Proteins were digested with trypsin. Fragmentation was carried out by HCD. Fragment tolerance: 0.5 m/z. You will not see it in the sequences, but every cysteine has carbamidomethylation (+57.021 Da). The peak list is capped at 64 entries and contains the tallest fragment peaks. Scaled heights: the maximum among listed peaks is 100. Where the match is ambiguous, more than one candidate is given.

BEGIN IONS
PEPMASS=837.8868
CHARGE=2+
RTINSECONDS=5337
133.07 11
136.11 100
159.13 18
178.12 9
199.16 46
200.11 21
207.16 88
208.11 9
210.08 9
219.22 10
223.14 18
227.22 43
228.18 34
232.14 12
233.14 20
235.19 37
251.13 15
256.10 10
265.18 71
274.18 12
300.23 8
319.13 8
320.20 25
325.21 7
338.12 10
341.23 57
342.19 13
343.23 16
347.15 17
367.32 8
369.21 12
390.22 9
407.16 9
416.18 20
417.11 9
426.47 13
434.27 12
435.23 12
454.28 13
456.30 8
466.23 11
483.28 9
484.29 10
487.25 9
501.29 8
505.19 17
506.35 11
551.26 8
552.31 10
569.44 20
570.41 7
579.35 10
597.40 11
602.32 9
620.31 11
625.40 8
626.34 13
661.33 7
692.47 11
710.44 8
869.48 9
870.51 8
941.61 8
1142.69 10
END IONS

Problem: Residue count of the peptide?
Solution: 15 amino acid residues.

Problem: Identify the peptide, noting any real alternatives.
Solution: {"LLNLDGTCADSYSFV": 0.99}

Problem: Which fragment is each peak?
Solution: 136.11 Y immonium, 199.16 a2, 227.22 b2, 265.18 y2, 341.23 b3, 454.28 b4, 551.26 b5-H2O, 552.31 b5-NH3, 569.44 b5, 570.41 b5 isotope, 602.32 y5, 626.34 b6, 710.44 b7-NH3, 869.48 b8-H2O, 941.61 b9-NH3

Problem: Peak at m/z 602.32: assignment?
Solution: The identity of the m/z 602.32 peak is y5: the last 5 residues (SYSFV), charge 1+.

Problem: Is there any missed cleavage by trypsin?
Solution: No missed sites.

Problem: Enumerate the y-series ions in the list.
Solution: y2 and y5.